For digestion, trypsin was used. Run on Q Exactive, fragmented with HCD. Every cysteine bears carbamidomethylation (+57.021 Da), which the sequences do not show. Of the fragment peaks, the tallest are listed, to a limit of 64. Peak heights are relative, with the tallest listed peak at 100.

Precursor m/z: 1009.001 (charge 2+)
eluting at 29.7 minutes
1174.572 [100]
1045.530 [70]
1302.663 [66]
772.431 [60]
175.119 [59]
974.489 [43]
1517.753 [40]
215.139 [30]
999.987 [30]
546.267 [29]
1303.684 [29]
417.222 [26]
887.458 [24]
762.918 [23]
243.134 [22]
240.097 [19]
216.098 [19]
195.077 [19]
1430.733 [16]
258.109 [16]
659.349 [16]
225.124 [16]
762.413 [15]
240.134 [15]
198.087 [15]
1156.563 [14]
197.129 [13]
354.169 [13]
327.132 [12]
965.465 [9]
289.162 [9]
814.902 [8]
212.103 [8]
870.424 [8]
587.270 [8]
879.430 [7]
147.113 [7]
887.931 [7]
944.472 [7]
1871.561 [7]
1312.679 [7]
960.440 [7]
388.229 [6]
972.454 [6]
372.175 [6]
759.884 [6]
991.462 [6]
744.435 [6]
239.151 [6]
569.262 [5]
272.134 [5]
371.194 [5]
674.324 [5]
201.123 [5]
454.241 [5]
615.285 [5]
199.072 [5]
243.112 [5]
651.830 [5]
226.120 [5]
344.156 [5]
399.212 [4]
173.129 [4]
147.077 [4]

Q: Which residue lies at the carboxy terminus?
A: R (arginine).

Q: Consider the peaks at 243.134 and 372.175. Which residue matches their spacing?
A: Peak-to-peak difference 129.041; matches glutamate (E), residue mass 129.043.

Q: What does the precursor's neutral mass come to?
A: 2015.987 Da, obtained as 2 × (m/z − 1.00728).

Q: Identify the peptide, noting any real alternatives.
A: ELEQSQKEASDLLEQNR
Conf.: very strong, 99%

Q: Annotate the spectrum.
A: y1 175.119; int. QS-H2O 198.087; a2 215.139; int. QS 216.098; b2-H2O 225.124; int. EQ-H2O 240.097; b2 243.134; int. EQ 258.109; y2-NH3 272.134; y2 289.162; int. QSQ 344.156; b3-H2O 354.169; int. LEQ 371.194; b3 372.175; y3-H2O 399.212; y3 417.222; y4 546.267; b5-H2O 569.262; b5 587.270; y11++ 651.830; y5 659.349; y6 772.431; y14-NH3++ 814.902; y7-NH3 870.424; y15-NH3++ 879.430; y7 887.458; y15++ 887.931; y16++ 944.472; b8 972.454; y8 974.489; parent-H2O++ 999.987; y9 1045.530; y10-H2O 1156.563; y10 1174.572; y11 1302.663; y12 1430.733; y13 1517.753

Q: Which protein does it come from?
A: Myosin phosphatase Rho-interacting protein (MPRIP, Q6WCQ1), residues 682 to 698.

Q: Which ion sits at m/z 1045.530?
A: The identity of the m/z 1045.530 peak is y9: the last 9 residues (ASDLLEQNR), charge 1+.